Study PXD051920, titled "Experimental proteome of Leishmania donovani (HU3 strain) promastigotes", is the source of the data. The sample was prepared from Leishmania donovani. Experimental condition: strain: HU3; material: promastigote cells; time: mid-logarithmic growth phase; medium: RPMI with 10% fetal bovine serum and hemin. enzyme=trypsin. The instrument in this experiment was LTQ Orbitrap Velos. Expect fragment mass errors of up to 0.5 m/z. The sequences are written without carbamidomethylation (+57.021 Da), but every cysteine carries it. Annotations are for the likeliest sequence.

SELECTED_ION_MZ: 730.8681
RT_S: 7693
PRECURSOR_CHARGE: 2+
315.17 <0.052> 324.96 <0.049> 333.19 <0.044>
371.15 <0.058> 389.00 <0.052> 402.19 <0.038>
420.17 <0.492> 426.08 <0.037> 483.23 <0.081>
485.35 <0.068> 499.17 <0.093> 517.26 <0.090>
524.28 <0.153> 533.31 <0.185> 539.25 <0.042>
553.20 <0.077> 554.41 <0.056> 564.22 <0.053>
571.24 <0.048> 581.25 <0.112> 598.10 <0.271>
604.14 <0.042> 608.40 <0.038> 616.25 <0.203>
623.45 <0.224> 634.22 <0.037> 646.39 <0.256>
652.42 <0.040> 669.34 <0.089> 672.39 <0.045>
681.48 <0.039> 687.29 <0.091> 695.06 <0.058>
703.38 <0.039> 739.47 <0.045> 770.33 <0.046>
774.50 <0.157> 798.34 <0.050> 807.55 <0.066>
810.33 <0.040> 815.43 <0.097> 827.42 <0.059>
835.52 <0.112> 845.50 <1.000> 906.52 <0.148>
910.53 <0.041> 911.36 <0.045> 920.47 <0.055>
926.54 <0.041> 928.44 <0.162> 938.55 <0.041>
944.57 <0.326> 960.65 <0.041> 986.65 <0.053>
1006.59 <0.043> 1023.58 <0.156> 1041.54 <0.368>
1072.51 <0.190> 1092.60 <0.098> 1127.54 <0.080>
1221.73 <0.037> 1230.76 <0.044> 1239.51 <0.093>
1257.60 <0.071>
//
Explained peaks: y3-H2O+ (315.17), y3+ (333.19), b4-H2O+ (371.15), b4+ (389.00), y4-H2O+ (402.19), y4+ (420.17), b5-H2O+ (499.17), b5+ (517.26), y5+ (533.31), b6+ (616.25), y6+ (646.39), b7-H2O+ (669.34), b7+ (687.29), y7+ (774.50), b8-NH3+ (798.34), b8+ (815.43), y8-H2O+ (827.42), y8+ (845.50), b9-H2O+ (910.53), b9-NH3+ (911.36), y9-H2O+ (926.54), b9+ (928.44), y9+ (944.57), b10-H2O+ (1023.58), b10+ (1041.54), y10+ (1072.51), y12+ (1230.76), b12-H2O+ (1239.51), b12+ (1257.60)
Likeliest peptide: DDGTQVAQLLSEGK
Match confidence: 99%
Modifications: none; Molecular formula: C60H101N17O25; Precursor error: +4.2 ppm; Explained intensity: 65%; Cleavages seen: 10 of 13